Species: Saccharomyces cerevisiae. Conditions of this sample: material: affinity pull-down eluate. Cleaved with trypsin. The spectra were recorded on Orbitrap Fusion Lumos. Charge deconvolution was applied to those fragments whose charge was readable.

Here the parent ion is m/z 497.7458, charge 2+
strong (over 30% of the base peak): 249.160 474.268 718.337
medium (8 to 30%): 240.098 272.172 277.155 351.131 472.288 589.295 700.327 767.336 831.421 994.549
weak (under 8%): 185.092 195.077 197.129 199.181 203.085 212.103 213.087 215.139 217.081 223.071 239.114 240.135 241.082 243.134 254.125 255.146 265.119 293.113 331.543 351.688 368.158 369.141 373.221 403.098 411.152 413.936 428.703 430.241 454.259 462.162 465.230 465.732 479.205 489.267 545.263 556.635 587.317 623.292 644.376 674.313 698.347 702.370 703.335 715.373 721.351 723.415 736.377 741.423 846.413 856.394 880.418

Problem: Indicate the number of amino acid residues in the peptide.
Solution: 8 residues in total.

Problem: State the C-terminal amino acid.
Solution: The residue is arginine (R).

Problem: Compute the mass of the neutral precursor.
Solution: First m/z − 1.00728, then × 2: 993.477 Da.

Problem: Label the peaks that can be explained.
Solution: 272.172 (y2+) | 373.221 (y3+) | 474.268 (y4+) | 589.295 (y5+) | 718.337 (y6+) | 831.421 (y7+) | 277.155 (b2+) | 255.146 (y2-NH3+) | 700.327 (y6-H2O+) | 249.160 (a2+) | 215.139 (internal LE-CO) | 217.081 (internal DT) | 243.134 (internal LE)

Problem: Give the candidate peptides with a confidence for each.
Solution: YLEDTTPR (prob. 99%)

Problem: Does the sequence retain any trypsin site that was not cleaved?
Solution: Missed sites: 0.